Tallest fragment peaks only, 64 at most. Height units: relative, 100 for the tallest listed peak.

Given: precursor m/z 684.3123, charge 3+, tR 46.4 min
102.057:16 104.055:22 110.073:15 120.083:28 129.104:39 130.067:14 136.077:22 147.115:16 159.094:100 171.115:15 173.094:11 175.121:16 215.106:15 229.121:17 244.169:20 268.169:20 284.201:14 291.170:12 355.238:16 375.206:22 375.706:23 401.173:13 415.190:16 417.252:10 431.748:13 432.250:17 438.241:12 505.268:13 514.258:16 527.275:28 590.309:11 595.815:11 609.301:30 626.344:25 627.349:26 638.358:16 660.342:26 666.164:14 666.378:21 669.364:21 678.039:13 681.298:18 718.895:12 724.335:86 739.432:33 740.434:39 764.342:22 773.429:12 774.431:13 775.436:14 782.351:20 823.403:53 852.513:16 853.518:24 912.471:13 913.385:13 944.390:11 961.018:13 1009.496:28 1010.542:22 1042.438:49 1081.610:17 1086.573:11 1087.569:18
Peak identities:
- y1, 147.115
- y3, 291.170
- y4, 438.241
- y6, 609.301
- y7, 724.335
- y8, 823.403
- b7, 681.298
- b8, 782.351
- b9, 913.385
- b10, 1042.438
- y1-H2O, 129.104
- b8-H2O, 764.342
- b18-NH3²⁺, 944.390
- immonium E, 102.057
- immonium M, 104.055
- immonium H, 110.073
- immonium F, 120.083
- immonium W, 159.094
Leading candidate: ASAHENATMEWVDGNFGSK
P(correct): 0.99
Mods: none; Precursor mass error: +14.6 ppm; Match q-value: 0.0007
Likely also present: VDADLIIVGAHSR (2+), giving y1 175.121, b2 215.106, b4 401.173, b5 514.258, y5 527.275, y6 626.344, y7 739.432, y8 852.513

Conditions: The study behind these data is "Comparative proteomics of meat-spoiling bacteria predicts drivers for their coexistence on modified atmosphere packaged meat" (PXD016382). Enzyme: trypsin. Tandem mass spectra were obtained on Q Exactive HF-X by means of HCD fragmentation.